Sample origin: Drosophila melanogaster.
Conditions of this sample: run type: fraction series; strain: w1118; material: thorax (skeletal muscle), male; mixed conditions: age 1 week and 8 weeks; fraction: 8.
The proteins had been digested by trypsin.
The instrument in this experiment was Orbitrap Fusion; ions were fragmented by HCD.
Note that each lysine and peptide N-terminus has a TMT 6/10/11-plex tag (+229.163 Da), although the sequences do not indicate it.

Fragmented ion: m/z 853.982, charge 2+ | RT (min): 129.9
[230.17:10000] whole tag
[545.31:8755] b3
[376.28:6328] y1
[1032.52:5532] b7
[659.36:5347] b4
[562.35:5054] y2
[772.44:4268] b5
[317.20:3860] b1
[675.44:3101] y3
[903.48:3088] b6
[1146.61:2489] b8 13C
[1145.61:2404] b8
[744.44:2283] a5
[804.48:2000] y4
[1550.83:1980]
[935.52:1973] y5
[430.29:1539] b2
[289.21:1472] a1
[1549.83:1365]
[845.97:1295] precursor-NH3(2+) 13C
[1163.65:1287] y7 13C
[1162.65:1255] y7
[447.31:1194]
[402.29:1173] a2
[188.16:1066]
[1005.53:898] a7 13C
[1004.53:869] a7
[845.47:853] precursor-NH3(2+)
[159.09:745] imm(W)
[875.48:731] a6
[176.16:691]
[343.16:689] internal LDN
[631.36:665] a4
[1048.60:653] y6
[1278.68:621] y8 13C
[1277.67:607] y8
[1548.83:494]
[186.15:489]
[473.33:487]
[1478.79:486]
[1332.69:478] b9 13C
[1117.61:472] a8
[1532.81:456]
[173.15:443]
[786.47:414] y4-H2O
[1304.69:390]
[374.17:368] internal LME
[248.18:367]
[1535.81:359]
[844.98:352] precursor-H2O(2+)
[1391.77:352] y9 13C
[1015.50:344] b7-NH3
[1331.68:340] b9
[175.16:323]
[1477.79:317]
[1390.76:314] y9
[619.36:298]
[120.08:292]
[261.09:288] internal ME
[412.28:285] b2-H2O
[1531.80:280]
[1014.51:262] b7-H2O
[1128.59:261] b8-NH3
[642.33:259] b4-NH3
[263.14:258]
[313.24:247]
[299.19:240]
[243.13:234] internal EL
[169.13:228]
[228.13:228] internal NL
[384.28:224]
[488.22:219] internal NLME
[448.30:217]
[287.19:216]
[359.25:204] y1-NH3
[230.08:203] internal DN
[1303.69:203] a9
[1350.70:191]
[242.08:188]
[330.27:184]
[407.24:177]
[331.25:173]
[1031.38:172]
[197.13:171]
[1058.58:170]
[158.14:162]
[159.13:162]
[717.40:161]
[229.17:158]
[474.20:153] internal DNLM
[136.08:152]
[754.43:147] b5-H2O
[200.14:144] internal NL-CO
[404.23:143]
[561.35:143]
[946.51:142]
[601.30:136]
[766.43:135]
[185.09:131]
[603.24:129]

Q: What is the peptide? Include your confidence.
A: SLDNLMELWK
How sure: 0.99

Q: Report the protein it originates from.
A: Short stop, isoform H (shot, A1Z9J3), residues 1121 to 1130.